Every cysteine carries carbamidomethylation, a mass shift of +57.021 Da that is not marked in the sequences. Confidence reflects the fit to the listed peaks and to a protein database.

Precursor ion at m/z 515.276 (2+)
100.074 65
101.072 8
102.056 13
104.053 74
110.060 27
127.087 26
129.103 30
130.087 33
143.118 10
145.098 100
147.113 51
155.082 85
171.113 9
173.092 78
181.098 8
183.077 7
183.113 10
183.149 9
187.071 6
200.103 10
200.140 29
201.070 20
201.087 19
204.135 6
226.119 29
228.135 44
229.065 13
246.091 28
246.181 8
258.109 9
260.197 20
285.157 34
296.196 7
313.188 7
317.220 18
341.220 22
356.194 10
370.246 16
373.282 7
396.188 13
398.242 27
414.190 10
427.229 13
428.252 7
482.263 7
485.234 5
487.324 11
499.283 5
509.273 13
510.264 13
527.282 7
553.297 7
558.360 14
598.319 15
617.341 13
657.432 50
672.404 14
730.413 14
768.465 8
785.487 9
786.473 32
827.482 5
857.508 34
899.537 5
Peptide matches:
- ADIPCVGIGK [fairly confident]
Elemental formula: C44H76N12O14S | Explained intensity: 11% | Bonds covered: 4 of 9 | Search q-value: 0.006 | Protein: Glucose-1-phosphate adenylyltransferase (HMPREF9195_01370, A0AA87TEV3) | Position in protein: 358-367 | Observed mass: 1028.537 Da | Residues whose order the peaks leave open: A1-D2, I3-G7
Fragment assignments:
147.113,y1
204.135,y2
317.220,y3
187.071,b2
129.103,y1-H2O
130.087,y1-NH3
Looks chimeric with: MNINIQAVK, 2+, precursor 515.79. Ions: b2 246.091, y2 246.181, y5 558.360, y6 672.404, y7 785.487, y8 899.537

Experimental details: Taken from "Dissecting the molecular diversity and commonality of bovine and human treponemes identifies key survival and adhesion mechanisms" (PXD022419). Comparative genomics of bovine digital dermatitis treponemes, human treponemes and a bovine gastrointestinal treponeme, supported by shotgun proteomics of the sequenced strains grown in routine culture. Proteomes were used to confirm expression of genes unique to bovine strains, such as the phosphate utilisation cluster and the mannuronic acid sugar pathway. Sample conditions: material: cell pellet. Protein cleavage by trypsin. The instrument was Q Exactive.